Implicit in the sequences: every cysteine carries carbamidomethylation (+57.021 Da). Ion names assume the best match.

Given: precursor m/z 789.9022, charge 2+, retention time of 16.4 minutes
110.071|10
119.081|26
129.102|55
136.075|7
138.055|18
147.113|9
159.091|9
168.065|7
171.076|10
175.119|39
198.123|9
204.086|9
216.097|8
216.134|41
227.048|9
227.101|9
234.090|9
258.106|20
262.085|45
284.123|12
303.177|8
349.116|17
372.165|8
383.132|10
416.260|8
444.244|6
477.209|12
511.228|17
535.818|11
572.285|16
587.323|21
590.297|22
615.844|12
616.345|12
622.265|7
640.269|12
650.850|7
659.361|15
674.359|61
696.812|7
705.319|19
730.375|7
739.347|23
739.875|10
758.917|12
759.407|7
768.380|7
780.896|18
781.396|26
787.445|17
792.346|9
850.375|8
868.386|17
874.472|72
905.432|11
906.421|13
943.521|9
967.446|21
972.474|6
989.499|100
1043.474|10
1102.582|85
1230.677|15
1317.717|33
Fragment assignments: 175.119 y1, 303.177 y2, 416.260 y3, 587.323 y5, 674.359 y6, 787.445 y7, 874.472 y8, 989.499 y9, 1102.582 y10, 1230.677 y11, 615.844 y11²⁺, 1317.717 y12, 659.361 y12²⁺, 262.085 b2, 349.116 b3, 477.209 b4, 590.297 b5, 705.319 b6, 792.346 b7, 905.432 b8, 972.474 y9-NH3, 650.850 y12-NH3²⁺, 730.375 y13-H2O²⁺, 572.285 b5-H2O, 234.090 a2, 780.896 p-H2O²⁺, 781.396 p-NH3²⁺, 198.123 internal-SK-H2O, 216.134 internal-SK, 444.244 internal-SKLD, 616.345 y11²⁺+i
Best match: TCSKLDSISGNLQR
Confidence: confident
Close rivals: none
Formula: C63H111N21O24S; Monoisotopic mass: 1577.7832 Da; Source protein: EMILIN-2 (EMILIN2, Q9BXX0); Protein's organism: Homo sapiens; Order not shown by the fragments: T1-C2, G10-N11

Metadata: Organism of origin: Homo sapiens. The sample: material: extracellular vesicles from monocyte-derived macrophages. The enzyme used for digestion was trypsin. Method used for fragmentation: HCD.